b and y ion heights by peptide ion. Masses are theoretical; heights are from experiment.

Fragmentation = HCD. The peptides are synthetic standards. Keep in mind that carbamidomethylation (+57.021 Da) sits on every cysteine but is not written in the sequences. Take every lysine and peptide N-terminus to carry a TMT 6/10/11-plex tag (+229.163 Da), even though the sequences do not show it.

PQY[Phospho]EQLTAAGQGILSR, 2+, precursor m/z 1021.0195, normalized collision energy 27
175.119 | 82 [y(1)]; 262.151 | 60 [y(2)]; 375.235 | 76 [y(3)]; 455.282 | 24 [b(2)]; 545.341 | 67 [y(5)]; 698.311 | 20 [b(3)]; 730.421 | 98 [y(7)]; 801.458 | 78 [y(8)]; 827.354 | 48 [b(4)]; 872.495 | 69 [y(9)]
955.412 | 55 [b(5)]; 973.543 | 100 [y(10)]; 1068.496 | 75 [b(6)]; 1086.627 | 44 [y(11)]; 1169.544 | 35 [b(7)]; 1214.685 | 35 [y(12)]; 1240.581 | 34 [b(8)]; 1311.618 | 49 [b(9)]; 1368.640 | 22 [b(10)]; 1496.698 | 29 [b(11)]
1586.757 | 23 [y(14)]; 1666.804 | 34 [b(13)]

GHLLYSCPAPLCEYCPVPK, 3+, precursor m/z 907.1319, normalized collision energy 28
237.168 | 3 [y(2) 2+]; 335.228 | 2 [y(4) 2+]; 376.276 | 4 [y(1)]; 407.245 | 5 [b(5) 2+]; 415.244 | 8 [y(5) 2+]; 424.251 | 4 [b(2)]; 473.328 | 100 [y(2)]; 530.776 | 10 [b(7) 2+]; 537.335 | 7 [b(3)]; 572.397 | 6 [y(3)]
579.302 | 4 [b(8) 2+]; 614.821 | 30 [b(9) 2+]; 650.419 | 10 [b(4)]; 669.450 | 79 [y(4)]; 719.889 | 11 [b(11) 2+]; 746.380 | 21 [y(10) 2+]; 799.905 | 7 [b(12) 2+]; 813.482 | 13 [b(5)]; 829.480 | 28 [y(5)]; 864.426 | 26 [b(13) 2+]
900.514 | 8 [b(6)]; 945.958 | 12 [b(14) 2+]; 992.544 | 13 [y(6)]; 1025.973 | 14 [b(15) 2+]; 1060.545 | 21 [b(7)]; 1121.586 | 8 [y(7)]; 1124.034 | 4 [b(17) 2+]; 1228.635 | 51 [b(9)]; 1281.617 | 7 [y(8)]; 1438.771 | 7 [b(11)]
1491.754 | 9 [y(10)]; 1890.908 | 2 [b(14)]

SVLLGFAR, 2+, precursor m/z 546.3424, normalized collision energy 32
175.119 | 100 [y(1)]; 317.202 | 17 [b(1)]; 416.271 | 30 [b(2)]; 450.246 | 15 [y(4)]; 529.355 | 46 [b(3)]; 563.330 | 19 [y(5)]; 642.439 | 38 [b(4)]; 676.414 | 21 [y(6)]; 699.460 | 90 [b(5)]; 775.482 | 28 [y(7)]
846.529 | 54 [b(6)]; 917.566 | 47 [b(7)]

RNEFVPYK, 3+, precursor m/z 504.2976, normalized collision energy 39
193.639 | 6 [b(1) 2+]; 250.661 | 11 [b(2) 2+]; 315.182 | 100 [b(3) 2+]; 318.700 | 7 [y(3) 2+]; 376.276 | 47 [y(1)]; 386.271 | 5 [b(1)]; 388.716 | 30 [b(4) 2+]; 438.250 | 6 [b(5) 2+]; 486.777 | 4 [b(6) 2+]; 500.314 | 5 [b(2)]
539.339 | 48 [y(2)]; 629.357 | 23 [b(3)]; 636.392 | 62 [y(3)]; 735.460 | 3 [y(4)]; 776.425 | 22 [b(4)]; 875.494 | 6 [b(5)]

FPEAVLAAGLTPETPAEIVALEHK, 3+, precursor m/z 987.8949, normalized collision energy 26
376.276 | 20 [y(1)]; 513.335 | 20 [y(2)]; 642.377 | 20 [y(3)]; 668.395 | 40 [y(10) 2+]; 826.498 | 20 [y(5)]; 831.967 | 100 [y(13) 2+]; 882.491 | 40 [y(14) 2+]; 925.567 | 20 [y(6)]; 957.561 | 20 [b(7)]; 1028.598 | 20 [b(8)]
1085.619 | 20 [b(9)]; 1198.703 | 40 [b(10)]; 1299.751 | 80 [b(11)]; 1335.783 | 40 [y(10)]; 1662.926 | 40 [y(13)]

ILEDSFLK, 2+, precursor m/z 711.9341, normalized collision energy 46
343.254 | 100 [b(1)]; 376.276 | 71 [y(1)]; 456.338 | 37 [b(2)]; 489.360 | 28 [y(2)]; 585.381 | 23 [b(3)]; 636.428 | 11 [y(3)]; 700.408 | 69 [b(4)]; 723.460 | 23 [y(4)]; 787.440 | 29 [b(5)]; 838.487 | 8 [y(5)]
934.508 | 9 [b(6)]; 967.530 | 4 [y(6)]; 1047.592 | 2 [b(7)]; 1080.614 | 6 [y(7)]

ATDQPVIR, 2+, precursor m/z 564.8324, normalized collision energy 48
175.119 | 93 [y(1)]; 288.203 | 10 [y(2)]; 301.207 | 24 [b(1)]; 387.271 | 3 [y(3)]; 402.255 | 13 [b(2)]; 484.324 | 24 [y(4)]; 517.282 | 100 [b(3)]; 612.383 | 51 [y(5)]; 645.341 | 96 [b(4)]; 727.410 | 3 [y(6)]
742.393 | 9 [b(5)]; 828.457 | 3 [y(7)]; 841.462 | 6 [b(6)]

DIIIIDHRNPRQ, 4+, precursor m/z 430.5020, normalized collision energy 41
147.076 | 2 [y(1)]; 335.691 | 2 [y(5) 2+]; 345.197 | 100 [b(1)]; 400.230 | 9 [y(3)]; 404.220 | 49 [y(6) 2+]; 458.281 | 65 [b(2)]; 461.734 | 3 [y(7) 2+]; 514.273 | 11 [y(4)]; 518.276 | 6 [y(8) 2+]; 571.365 | 24 [b(3)]
574.818 | 7 [y(9) 2+]; 684.449 | 2 [b(4)]

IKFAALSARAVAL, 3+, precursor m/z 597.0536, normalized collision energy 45
132.102 | 20 [y(1)]; 203.139 | 19 [y(2)]; 343.254 | 74 [b(1)]; 350.760 | 36 [b(2) 2+]; 424.294 | 32 [b(3) 2+]; 459.812 | 66 [b(4) 2+]; 495.331 | 100 [b(5) 2+]; 529.346 | 7 [y(5)]; 551.873 | 60 [b(6) 2+]; 595.389 | 49 [b(7) 2+]
600.383 | 10 [y(6)]; 630.908 | 24 [b(8) 2+]; 687.415 | 25 [y(7)]; 723.953 | 16 [y(12) 2+]; 800.499 | 15 [y(8)]; 871.536 | 21 [y(9)]; 918.618 | 8 [b(4)]; 942.573 | 24 [y(10)]; 989.655 | 7 [b(5)]; 1089.641 | 19 [y(11)]

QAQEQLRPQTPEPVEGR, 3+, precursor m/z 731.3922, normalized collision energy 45
175.119 | 45 [y(1)]; 181.095 | 4 [y(3) 2+]; 232.140 | 94 [y(2)]; 358.229 | 44 [b(1)]; 361.183 | 8 [y(3)]; 429.266 | 41 [b(2)]; 460.251 | 5 [y(4)]; 542.309 | 9 [b(7) 2+]; 557.304 | 100 [y(5)]; 654.865 | 9 [b(9) 2+]
686.367 | 39 [b(4)]; 705.389 | 12 [b(10) 2+]; 783.400 | 37 [y(7)]; 814.426 | 29 [b(5)]; 818.436 | 17 [b(12) 2+]; 884.447 | 5 [y(8)]; 917.974 | 4 [y(16) 2+]; 927.510 | 9 [b(6)]; 1109.559 | 28 [y(10)]

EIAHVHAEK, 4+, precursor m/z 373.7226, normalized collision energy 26
288.681 | 6 [y(3) 2+]; 306.178 | 28 [b(6) 3+]; 317.185 | 24 [y(6) 3+]; 329.857 | 5 [b(7) 3+]; 340.700 | 27 [b(4) 2+]; 340.864 | 8 [y(7) 3+]; 357.211 | 34 [y(4) 2+]; 359.213 | 44 [b(1)]; 372.871 | 23 [b(8) 3+]; 376.276 | 100 [y(1)]
390.234 | 9 [b(5) 2+]; 406.745 | 25 [y(5) 2+]; 458.764 | 78 [b(6) 2+]; 472.297 | 59 [b(2)]; 475.274 | 40 [y(6) 2+]; 494.282 | 17 [b(7) 2+]; 505.318 | 55 [y(2)]; 510.793 | 20 [y(7) 2+]; 543.334 | 37 [b(3)]; 576.355 | 30 [y(3)]
680.393 | 22 [b(4)]; 713.414 | 23 [y(4)]; 779.461 | 32 [b(5)]; 812.483 | 2 [y(5)]